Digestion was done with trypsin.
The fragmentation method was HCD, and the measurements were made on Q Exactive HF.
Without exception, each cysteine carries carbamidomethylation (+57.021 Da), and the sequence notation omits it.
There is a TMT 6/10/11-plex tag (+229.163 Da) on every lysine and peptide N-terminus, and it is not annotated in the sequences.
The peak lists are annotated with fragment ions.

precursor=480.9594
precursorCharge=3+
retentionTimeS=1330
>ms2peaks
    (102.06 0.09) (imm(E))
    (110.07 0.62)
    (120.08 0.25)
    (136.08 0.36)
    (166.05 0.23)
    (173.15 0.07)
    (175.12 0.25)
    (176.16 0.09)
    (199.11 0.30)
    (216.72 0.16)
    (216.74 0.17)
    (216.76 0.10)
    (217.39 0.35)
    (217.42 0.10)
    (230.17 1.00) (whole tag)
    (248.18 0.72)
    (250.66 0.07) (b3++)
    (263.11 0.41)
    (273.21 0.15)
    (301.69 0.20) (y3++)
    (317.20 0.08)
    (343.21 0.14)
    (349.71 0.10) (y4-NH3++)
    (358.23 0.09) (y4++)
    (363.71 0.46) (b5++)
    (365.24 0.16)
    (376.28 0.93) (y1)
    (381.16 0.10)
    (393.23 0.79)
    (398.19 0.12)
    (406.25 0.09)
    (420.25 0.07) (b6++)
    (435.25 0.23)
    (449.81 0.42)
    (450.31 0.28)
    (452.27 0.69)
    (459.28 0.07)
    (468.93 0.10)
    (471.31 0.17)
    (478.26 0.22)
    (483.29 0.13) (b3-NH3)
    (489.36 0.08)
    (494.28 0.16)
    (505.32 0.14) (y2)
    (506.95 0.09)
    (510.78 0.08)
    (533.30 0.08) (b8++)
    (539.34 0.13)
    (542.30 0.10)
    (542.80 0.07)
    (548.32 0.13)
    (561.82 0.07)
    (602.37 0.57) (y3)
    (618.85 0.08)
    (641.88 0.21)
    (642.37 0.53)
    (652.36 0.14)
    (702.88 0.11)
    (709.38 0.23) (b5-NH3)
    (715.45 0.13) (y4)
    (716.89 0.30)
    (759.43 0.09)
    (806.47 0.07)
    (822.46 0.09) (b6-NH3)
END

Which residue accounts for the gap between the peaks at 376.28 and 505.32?
Delta = 129.04; match: glutamate (E) (residue mass 129.04).

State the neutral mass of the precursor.
In daltons, 1439.856, from (m/z − 1.00728) × 3.

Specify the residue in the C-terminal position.
That is lysine (K).

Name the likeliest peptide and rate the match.
  GRGPELPEK (confidence 0.99)

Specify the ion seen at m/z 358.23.
The peak at m/z 358.23 belongs to y4++, i.e. the last 4 residues (LPEK), charge 2+.

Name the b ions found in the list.
b3, b5, b6 and b8.